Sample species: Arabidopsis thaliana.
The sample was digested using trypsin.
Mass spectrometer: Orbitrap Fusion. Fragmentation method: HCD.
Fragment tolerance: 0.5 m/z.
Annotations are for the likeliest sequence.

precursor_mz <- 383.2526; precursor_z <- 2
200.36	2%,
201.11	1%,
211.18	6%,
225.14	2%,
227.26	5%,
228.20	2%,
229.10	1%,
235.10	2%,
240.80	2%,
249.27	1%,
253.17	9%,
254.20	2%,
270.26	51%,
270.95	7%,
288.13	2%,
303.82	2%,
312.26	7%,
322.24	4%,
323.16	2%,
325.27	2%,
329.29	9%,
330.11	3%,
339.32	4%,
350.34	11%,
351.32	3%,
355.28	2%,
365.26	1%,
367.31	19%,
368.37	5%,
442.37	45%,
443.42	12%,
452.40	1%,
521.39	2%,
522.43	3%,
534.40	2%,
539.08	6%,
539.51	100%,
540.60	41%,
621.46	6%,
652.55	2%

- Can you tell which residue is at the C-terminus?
  It is arginine (R).

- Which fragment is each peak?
  539.51 y5, 270.26 y5(2+), 442.37 y4, 540.60 y5 iso1, 443.42 y4 iso1, 329.29 y3, 312.26 y3-NH3, 227.26 b2, 522.43 y5-NH3, 521.39 y5-H2O, 534.40 b5

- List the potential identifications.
  ILPLPGR (0.99)

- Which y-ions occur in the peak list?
  y3, y4 and y5.